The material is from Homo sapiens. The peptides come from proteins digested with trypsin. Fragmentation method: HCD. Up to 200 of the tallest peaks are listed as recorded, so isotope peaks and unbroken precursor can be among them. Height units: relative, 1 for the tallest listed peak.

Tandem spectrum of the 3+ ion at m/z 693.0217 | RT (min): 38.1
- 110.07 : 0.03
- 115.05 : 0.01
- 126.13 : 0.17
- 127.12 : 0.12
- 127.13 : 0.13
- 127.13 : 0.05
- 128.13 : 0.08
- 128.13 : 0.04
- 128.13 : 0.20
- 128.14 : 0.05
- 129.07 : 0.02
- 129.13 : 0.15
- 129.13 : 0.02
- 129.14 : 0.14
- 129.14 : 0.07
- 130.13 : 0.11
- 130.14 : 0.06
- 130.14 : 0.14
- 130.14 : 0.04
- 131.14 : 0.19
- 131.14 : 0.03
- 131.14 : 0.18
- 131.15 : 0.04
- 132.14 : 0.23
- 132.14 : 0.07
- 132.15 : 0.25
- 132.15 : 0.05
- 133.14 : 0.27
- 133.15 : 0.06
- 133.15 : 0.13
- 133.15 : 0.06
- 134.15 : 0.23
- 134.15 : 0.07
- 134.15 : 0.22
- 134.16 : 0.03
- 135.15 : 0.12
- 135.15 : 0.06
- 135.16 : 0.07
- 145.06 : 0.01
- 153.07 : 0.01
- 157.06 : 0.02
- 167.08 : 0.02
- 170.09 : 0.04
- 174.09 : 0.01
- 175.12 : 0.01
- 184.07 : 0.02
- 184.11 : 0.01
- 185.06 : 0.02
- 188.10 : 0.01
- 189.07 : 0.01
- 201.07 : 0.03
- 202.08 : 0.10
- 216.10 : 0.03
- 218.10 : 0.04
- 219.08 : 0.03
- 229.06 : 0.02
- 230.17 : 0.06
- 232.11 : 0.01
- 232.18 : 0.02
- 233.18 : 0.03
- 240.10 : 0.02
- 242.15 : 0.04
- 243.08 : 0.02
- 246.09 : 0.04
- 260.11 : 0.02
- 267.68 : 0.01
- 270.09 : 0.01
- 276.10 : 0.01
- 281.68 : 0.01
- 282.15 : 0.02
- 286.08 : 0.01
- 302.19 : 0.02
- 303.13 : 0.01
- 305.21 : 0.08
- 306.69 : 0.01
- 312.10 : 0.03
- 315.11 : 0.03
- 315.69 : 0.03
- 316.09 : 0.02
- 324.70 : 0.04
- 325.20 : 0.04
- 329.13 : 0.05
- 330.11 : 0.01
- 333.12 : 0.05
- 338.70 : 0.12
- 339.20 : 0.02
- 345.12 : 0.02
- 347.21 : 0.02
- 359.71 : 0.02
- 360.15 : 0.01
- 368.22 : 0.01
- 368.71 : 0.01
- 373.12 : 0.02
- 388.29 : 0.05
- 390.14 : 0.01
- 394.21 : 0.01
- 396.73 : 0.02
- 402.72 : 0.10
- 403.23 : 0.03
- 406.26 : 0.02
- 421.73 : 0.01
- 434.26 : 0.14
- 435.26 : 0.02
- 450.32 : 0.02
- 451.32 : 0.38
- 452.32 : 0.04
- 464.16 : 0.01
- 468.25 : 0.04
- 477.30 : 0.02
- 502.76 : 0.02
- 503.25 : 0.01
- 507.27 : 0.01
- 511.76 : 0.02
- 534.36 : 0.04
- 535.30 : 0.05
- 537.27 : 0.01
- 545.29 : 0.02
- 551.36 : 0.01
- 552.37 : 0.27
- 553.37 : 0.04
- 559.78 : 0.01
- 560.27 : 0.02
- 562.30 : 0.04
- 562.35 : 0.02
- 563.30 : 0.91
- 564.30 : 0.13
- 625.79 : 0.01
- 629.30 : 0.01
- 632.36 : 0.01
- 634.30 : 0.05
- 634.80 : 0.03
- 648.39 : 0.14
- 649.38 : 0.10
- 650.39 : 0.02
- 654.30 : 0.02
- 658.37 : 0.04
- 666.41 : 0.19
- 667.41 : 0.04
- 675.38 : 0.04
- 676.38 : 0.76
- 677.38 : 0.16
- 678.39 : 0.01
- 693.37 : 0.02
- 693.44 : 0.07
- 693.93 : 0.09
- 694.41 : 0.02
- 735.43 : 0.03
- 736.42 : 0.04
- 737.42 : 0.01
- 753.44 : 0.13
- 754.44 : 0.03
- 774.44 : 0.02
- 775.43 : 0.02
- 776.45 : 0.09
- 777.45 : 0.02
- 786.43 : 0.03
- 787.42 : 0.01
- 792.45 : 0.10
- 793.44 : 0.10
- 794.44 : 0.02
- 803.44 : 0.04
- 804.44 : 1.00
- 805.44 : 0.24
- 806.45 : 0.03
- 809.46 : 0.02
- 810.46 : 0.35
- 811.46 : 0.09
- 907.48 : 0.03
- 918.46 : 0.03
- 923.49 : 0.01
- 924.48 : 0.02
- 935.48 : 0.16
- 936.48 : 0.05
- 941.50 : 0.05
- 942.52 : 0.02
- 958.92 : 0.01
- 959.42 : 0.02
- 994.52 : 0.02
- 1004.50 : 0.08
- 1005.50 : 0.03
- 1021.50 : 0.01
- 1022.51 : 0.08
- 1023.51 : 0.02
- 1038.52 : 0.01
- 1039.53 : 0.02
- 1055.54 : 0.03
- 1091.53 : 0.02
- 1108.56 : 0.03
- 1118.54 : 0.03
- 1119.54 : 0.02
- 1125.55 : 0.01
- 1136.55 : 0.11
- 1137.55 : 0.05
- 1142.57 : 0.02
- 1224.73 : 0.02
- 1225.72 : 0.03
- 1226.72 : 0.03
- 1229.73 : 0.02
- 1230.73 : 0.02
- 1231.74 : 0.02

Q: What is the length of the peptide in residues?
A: 13 residues in total.

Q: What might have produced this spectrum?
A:
1. (+304.21)-EEIQMSNMGSNTK(+304.21)	very high

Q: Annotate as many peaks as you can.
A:
m/z 451.32: y1
m/z 552.37: y2
m/z 666.41: y3
m/z 753.44: y4
m/z 810.46: y5
m/z 941.50: y6
m/z 1055.54: y7
m/z 1142.57: y8
m/z 434.26: b1
m/z 563.30: b2
m/z 676.38: b3
m/z 804.44: b4
m/z 935.48: b5
m/z 1022.51: b6
m/z 1136.55: b7
m/z 534.36: y2-H2O
m/z 267.68: y2-H2O(2+)
m/z 649.38: y3-NH3
m/z 324.70: y3-H2O(2+)
m/z 325.20: y3-NH3(2+)
m/z 735.43: y4-H2O
m/z 736.42: y4-NH3
m/z 368.22: y4-H2O(2+)
m/z 368.71: y4-NH3(2+)
m/z 792.45: y5-H2O
m/z 793.44: y5-NH3
m/z 396.73: y5-H2O(2+)
m/z 923.49: y6-H2O
m/z 924.48: y6-NH3
m/z 1038.52: y7-NH3
m/z 1125.55: y8-NH3
m/z 545.29: b2-H2O
m/z 658.37: b3-H2O
m/z 786.43: b4-H2O
m/z 918.46: b5-NH3
m/z 1004.50: b6-H2O
m/z 1118.54: b7-H2O
m/z 406.26: a1
m/z 535.30: a2
m/z 648.39: a3
m/z 776.45: a4
m/z 907.48: a5
m/z 994.52: a6
m/z 1108.56: a7
m/z 145.06: internal-GS
m/z 174.09: internal-SN-CO
m/z 184.07: internal-SN-H2O
m/z 188.10: internal-NT-CO
m/z 189.07: internal-MG
m/z 201.07: internal-MS-H2O
m/z 202.08: internal-SN
m/z 216.10: internal-NT
m/z 218.10: internal-NM-CO
m/z 219.08: internal-MS
m/z 232.11: internal-QM-CO
m/z 242.15: internal-IQ
m/z 246.09: internal-NM
m/z 260.11: internal-QM
m/z 276.10: internal-MGS
m/z 303.13: internal-SNT
m/z 315.11: internal-MSN-H2O
m/z 333.12: internal-MSN
m/z 360.15: internal-GSNT
m/z 390.14: internal-SNMG
m/z 464.16: internal-MSNM
m/z 305.21: intact tag
m/z 126.13: reporter
m/z 127.12: reporter
m/z 127.13: reporter
m/z 127.13: reporter
m/z 128.13: reporter
m/z 128.13: reporter
m/z 128.13: reporter
m/z 128.14: reporter
m/z 129.13: reporter
m/z 129.13: reporter
m/z 129.14: reporter
m/z 129.14: reporter
m/z 130.13: reporter
m/z 130.14: reporter
m/z 130.14: reporter
m/z 130.14: reporter
m/z 131.14: reporter
m/z 131.14: reporter
m/z 131.14: reporter
m/z 131.15: reporter
m/z 132.14: reporter
m/z 132.14: reporter
m/z 132.15: reporter
m/z 132.15: reporter
m/z 133.14: reporter
m/z 133.15: reporter
m/z 133.15: reporter
m/z 133.15: reporter
m/z 134.15: reporter
m/z 134.15: reporter
m/z 134.15: reporter
m/z 134.16: reporter
m/z 135.15: reporter
m/z 135.15: reporter
m/z 135.16: reporter
m/z 435.26: b1 iso1
m/z 452.32: y1 iso1
m/z 553.37: y2 iso1
m/z 564.30: b2 iso1
m/z 650.39: y3-NH3 iso1
m/z 667.41: y3 iso1
m/z 677.38: b3 iso1
m/z 678.39: b3 iso2
m/z 737.42: y4-NH3 iso1
m/z 754.44: y4 iso1
m/z 777.45: a4 iso1
m/z 794.44: y5-NH3 iso1
m/z 805.44: b4 iso1
m/z 806.45: b4 iso2
m/z 811.46: y5 iso1
m/z 936.48: b5 iso1
m/z 1005.50: b6-H2O iso1
m/z 1023.51: b6 iso1
m/z 1137.55: b7 iso1

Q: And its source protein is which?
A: Catenin delta-1 (CTNND1, O60716), residues 886 to 898.

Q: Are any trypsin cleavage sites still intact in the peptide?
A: None present.

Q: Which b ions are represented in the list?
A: b1, b2, b3, b4, b5, b6 and b7.